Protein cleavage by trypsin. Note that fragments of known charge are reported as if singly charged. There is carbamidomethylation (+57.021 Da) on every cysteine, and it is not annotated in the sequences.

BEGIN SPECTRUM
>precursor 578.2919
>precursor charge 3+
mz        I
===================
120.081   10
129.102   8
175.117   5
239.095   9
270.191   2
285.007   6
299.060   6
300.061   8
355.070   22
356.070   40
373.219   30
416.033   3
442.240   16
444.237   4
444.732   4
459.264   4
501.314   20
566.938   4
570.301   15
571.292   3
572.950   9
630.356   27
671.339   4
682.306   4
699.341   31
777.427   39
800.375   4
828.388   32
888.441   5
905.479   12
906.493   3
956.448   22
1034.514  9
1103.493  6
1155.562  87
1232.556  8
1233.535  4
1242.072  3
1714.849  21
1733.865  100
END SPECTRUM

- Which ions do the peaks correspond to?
  120.08,Imm-F
175.12,y1
270.19,b2
373.22,y3
442.24,b4
444.24,y7-H2O^2
444.73,y7-NH3^2
501.31,y4
570.30,b5
630.36,y5
682.31,b6-NH3
699.34,b6
777.43,y6
828.39,b7
888.44,y7-NH3
905.48,y7
956.45,b8
1034.51,y8
1103.49,b9
1232.56,b10

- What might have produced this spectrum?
  RIGDQEEQFEKPTR (0.99)

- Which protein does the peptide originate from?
  DNA-directed RNA polymerase subunit beta (LOC118273727, A0A2H1WJP6, Spodoptera frugiperda), residues 822 to 835 (not unique: other genes encoding it, 1).

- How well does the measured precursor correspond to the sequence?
  The computed m/z is 578.2919; the error is therefore -0.1 ppm.

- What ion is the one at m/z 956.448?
  At m/z 956.448 the ion is b8, which denotes the first 8 residues (RIGDQEEQ), charge 1+.

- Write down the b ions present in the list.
  b2, b4, b5, b6, b7, b8, b9 and b10.